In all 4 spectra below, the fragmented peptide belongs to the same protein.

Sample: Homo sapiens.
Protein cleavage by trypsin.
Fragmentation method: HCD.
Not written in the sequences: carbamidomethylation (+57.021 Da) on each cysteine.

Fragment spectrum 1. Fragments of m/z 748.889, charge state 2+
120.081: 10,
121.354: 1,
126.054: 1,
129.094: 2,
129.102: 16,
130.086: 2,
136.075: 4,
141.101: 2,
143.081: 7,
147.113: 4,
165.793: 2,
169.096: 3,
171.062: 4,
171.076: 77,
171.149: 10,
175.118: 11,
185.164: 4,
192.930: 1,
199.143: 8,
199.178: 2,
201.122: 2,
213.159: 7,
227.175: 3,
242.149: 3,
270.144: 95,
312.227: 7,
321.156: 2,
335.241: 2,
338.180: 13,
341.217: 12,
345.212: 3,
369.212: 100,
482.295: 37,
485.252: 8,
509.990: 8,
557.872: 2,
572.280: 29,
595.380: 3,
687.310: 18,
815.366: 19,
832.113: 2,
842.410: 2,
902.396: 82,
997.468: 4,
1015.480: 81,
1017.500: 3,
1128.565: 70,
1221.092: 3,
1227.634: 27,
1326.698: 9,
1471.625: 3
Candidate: [Acetyl]-QVVILSQDSFYR
Chance of being right: 99%
Peaks accounted for: 120.081: imm. F, 136.075: imm. Y, 143.081: a1, 171.076: b1, 171.149: int(VV-CO), 175.118: y1, 185.164: int(VI-CO), 199.143: int(VV), 199.178: int(IL-CO), 201.122: int(LS), 213.159: int(VI), 227.175: int(IL), 242.149: a2, 270.144: b2, 312.227: int(VVI), 321.156: y2-NH3, 338.180: y2, 341.217: a3, 369.212: b3, 482.295: b4, 485.252: y3, 572.280: y4, 595.380: b5, 687.310: y5, 815.366: y6, 902.396: y7, 997.468: y8-H2O, 1015.480: y8, 1128.565: y9, 1227.634: y10, 1326.698: y11

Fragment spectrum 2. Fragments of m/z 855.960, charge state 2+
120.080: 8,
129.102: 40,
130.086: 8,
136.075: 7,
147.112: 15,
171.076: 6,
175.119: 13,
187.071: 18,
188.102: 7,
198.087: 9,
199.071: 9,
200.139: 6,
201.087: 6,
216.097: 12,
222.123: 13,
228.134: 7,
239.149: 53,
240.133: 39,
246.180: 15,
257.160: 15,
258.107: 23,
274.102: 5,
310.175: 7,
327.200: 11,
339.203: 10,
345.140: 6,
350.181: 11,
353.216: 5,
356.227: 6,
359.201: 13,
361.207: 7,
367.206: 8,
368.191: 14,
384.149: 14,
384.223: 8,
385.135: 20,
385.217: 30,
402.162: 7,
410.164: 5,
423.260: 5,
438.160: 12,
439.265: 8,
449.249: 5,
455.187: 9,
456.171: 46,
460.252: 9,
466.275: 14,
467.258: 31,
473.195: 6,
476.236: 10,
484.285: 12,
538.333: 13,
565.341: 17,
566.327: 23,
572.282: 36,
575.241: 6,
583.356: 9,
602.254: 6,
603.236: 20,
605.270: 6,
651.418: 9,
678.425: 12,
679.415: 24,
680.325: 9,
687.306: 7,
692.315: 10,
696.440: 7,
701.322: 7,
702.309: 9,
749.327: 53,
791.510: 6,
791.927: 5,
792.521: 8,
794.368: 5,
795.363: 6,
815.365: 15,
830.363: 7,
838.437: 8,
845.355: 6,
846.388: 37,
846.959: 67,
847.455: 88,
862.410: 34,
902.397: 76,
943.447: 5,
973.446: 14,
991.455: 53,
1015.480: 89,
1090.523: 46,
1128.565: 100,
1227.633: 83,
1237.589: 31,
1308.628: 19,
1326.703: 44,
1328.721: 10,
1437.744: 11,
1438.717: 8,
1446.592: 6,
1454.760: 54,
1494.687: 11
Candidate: QKQVVILSQDSFYR
Chance of being right: 99%
Peaks accounted for: 120.080: imm. F, 136.075: imm. Y, 175.119: y1, 188.102: int(SQ-CO), 198.087: int(SQ-H2O), 200.139: int(QV-CO), 216.097: int(SQ), 228.134: int(QV), 239.149: b2-H2O, 240.133: b2-NH3, 257.160: b2, 327.200: int(QVV), 356.227: int(KQV), 367.206: b3-H2O, 368.191: b3-NH3, 385.217: b3, 466.275: b4-H2O, 467.258: b4-NH3, 484.285: b4, 565.341: b5-H2O, 566.327: b5-NH3, 572.282: y4, 583.356: b5, 678.425: b6-H2O, 679.415: b6-NH3, 687.306: y5, 696.440: b6, 791.510: b7-H2O, 791.927: y13++, 815.365: y6, 846.959: p-H2O++, 847.455: p-H2O++ iso1, 902.397: y7, 1015.480: y8, 1128.565: y9, 1227.633: y10, 1326.703: y11, 1437.744: y12-NH3, 1454.760: y12

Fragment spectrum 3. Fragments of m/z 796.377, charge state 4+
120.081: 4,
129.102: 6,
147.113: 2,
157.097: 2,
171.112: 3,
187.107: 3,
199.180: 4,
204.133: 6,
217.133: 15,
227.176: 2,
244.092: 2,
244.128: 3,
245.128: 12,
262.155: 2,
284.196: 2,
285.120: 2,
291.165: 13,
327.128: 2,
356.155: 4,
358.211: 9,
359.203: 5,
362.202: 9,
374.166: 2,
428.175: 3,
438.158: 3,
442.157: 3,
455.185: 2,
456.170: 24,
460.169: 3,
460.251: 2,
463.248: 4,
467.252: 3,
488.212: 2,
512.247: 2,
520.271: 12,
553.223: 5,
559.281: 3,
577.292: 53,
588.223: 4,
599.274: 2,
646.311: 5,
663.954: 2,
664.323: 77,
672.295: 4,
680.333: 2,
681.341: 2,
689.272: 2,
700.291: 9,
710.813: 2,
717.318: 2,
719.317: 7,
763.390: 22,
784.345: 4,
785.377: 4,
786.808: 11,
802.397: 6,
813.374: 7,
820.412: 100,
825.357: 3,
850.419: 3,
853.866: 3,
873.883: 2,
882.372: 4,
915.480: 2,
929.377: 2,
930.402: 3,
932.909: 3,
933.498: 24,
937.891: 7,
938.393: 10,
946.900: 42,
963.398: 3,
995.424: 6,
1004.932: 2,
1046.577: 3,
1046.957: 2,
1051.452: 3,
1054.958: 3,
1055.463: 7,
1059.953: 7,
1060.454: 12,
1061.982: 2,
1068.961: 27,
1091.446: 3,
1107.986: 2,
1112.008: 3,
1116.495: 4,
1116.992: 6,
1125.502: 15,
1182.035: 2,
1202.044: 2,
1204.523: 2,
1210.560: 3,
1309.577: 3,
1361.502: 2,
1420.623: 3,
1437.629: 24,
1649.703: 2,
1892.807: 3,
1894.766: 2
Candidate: AGDSEQTLQNHQQPN[Deamidated]GGEPFLIGVSGGTASGK
Chance of being right: 99%
Peaks accounted for: 120.081: imm. F, 129.102: y1-H2O, 147.113: y1, 157.097: int(GV), 171.112: int(IG), 187.107: y2-NH3, 199.180: int(LI-CO), 204.133: y2, 217.133: int(PF-CO), 227.176: int(LI), 244.092: b3, 244.128: int(GVS), 245.128: int(PF), 284.196: int(LIG), 291.165: y3, 327.128: int(PN[Deamidated]GG), 358.211: int(PFL), 362.202: y4, 374.166: int(EPF), 442.157: b5-H2O, 456.170: int(PN[Deamidated]GGE), 460.169: b5, 463.248: y5, 467.252: y11++, 520.271: y6, 553.223: int(PN[Deamidated]GGEP), 559.281: y7-H2O, 577.292: y7, 588.223: b6, 646.311: y8-H2O, 664.323: y8, 689.272: b7, 710.813: b13-NH3++, 719.317: b13++, 763.390: y9, 784.345: b8-H2O, 802.397: y10-H2O, 820.412: y10, 825.357: b15++, 853.866: b16++, 882.372: b17++, 915.480: y11-H2O, 930.402: b9, 933.498: y11, 937.891: b18-H2O++, 938.393: b18-NH3++, 946.900: b18++, 995.424: b19++, 1046.577: y12, 1059.953: b20-H2O++, 1060.454: b20-NH3++, 1068.961: b20++, 1116.495: b21-H2O++, 1116.992: b21-NH3++, 1125.502: b21++, 1182.035: b22++, 1202.044: b23-NH3++, 1210.560: b23++, 1309.577: b12, 1437.629: b13, 1649.703: b15, 1892.807: b18

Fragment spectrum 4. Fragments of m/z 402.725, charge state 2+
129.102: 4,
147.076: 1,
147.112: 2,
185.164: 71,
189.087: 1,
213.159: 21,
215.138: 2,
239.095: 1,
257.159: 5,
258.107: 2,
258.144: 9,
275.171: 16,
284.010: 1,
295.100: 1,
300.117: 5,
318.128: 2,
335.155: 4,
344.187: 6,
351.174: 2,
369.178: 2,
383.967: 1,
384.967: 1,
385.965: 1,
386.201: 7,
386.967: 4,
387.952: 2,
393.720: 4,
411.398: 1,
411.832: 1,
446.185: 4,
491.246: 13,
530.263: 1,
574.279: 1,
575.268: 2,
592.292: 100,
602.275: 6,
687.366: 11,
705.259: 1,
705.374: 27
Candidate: VLTSEQK
Chance of being right: 99%
Peaks accounted for: 129.102: y1-H2O, 147.112: y1, 185.164: a2, 189.087: int(TS), 213.159: b2, 215.138: int(LT), 257.159: y2-H2O, 258.107: int(EQ), 258.144: y2-NH3, 275.171: y2, 300.117: int(TSE-H2O), 318.128: int(TSE), 344.187: y6-H2O++, 386.201: y3-H2O, 393.720: p-H2O++, 446.185: int(TSEQ), 491.246: y4, 574.279: y5-H2O, 575.268: y5-NH3, 592.292: y5, 687.366: y6-H2O, 705.374: y6

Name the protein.
Uridine-cytidine kinase 2 (UCK2, Q9BZX2).

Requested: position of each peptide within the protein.
AGDSEQTLQNHQQPNGGEPFLIGVSGGTASGK (2-33), QKQVVILSQDSFYR (53-66), QVVILSQDSFYR (55-66), VLTSEQK (67-73).

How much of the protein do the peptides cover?
Out of 261 residues, 53; that is 20%.